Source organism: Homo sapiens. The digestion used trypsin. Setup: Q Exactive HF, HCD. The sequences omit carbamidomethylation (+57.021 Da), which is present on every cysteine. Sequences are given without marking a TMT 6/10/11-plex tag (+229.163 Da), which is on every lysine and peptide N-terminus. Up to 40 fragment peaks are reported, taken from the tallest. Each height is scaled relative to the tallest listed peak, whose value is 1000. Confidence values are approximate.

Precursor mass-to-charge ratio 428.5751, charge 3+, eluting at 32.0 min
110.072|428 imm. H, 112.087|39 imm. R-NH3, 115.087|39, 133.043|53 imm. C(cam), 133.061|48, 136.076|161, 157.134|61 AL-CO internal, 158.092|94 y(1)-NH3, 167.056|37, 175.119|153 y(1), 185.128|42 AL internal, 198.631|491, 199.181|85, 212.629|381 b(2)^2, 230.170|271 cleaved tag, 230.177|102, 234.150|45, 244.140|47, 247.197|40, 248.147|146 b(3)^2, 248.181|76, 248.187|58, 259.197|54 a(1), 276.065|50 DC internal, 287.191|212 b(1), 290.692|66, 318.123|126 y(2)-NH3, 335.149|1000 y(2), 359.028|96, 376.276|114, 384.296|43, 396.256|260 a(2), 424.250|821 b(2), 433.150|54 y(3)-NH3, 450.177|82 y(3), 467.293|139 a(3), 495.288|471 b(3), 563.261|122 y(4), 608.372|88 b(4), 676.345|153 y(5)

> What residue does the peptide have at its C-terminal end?
Arginine, i.e. R.

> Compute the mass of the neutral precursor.
1282.703 Da, from (m/z − 1.00728) × 3.

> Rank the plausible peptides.
GHALLIDCR 0.99

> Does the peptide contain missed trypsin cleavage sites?
None.

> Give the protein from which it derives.
Galactokinase (GALK1, P51570), residues 196 to 204.